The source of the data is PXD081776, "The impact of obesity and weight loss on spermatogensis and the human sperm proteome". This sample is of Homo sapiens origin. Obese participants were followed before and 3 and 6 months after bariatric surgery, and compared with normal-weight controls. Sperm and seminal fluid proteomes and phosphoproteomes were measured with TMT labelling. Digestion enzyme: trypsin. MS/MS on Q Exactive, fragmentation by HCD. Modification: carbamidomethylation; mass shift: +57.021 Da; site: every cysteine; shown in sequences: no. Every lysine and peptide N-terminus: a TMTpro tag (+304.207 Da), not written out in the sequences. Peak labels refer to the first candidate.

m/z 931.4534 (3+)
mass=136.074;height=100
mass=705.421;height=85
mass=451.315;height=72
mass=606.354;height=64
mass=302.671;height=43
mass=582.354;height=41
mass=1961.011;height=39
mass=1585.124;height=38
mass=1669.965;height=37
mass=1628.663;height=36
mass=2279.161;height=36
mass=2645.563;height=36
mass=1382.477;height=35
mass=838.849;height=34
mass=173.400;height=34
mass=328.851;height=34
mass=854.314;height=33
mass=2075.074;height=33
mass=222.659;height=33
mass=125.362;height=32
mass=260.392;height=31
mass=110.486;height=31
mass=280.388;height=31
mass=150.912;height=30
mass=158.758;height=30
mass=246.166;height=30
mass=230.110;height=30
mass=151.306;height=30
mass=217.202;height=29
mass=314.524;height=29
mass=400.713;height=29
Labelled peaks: 451.315 y1 +K, 582.354 y2 +M, 606.354 b3 +GLM, 705.421 b4 +V, 136.074 immonium Y
Best match: GLMVY[Phospho]ANQVASDMM[Oxidation]VSLMK
Est. probability: 0.30
Other candidates: GLMVY[Phospho]ANQVASDM[Oxidation]MVSLMK [0.15]; GLMVYANQVASDM[Oxidation]MVS[Phospho]LMK [0.15]
Localization is not certain.
Observed mass: 2791.338 Da